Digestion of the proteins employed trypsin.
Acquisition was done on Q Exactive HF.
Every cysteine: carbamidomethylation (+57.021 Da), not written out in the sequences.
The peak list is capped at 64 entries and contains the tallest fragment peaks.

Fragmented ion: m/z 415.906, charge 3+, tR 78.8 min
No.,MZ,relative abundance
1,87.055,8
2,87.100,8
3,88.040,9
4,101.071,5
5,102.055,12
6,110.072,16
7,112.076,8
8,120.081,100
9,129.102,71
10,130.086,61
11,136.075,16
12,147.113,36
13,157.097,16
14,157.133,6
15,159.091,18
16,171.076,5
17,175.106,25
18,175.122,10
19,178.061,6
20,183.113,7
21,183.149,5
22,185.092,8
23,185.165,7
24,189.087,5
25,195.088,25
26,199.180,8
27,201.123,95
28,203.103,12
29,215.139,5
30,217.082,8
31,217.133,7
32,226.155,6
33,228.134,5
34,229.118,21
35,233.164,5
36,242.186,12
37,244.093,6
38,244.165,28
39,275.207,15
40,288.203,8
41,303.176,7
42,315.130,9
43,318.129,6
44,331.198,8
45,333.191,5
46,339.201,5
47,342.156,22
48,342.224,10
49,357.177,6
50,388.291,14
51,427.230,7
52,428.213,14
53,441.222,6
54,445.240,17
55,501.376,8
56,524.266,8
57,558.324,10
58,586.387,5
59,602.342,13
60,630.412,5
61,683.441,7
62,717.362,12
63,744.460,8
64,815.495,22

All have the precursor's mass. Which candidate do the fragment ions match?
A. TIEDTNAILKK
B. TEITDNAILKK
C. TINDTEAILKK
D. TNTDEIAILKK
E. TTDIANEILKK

(E)
Ion matches (b and y): 5 for A, 4 for B, 5 for C, 4 for D and 9 for E.

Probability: 0.99
Annotated peaks: 129.102: y1-H2O, 130.086: y1-NH3, 147.113: y1, 175.106: a2, 815.495: y7, 275.207: y2, 428.213: int. IANE, 388.291: y3, 102.055: E immonium, 203.103: b2, 315.130: int. ANE, 88.040: D immonium, 87.055: N immonium, 185.092: b2-H2O, 744.460: y6, 501.376: y4, 318.129: b3, 357.177: int. NEI, 630.412: y5
Apparently also in the isolation window: GHFVTFINSPK/3 at m/z 416.22, with 195.088: b2, 244.165: y2, 331.198: y3, 342.156: b3, 441.222: b4, 445.240: y4, 558.324: y5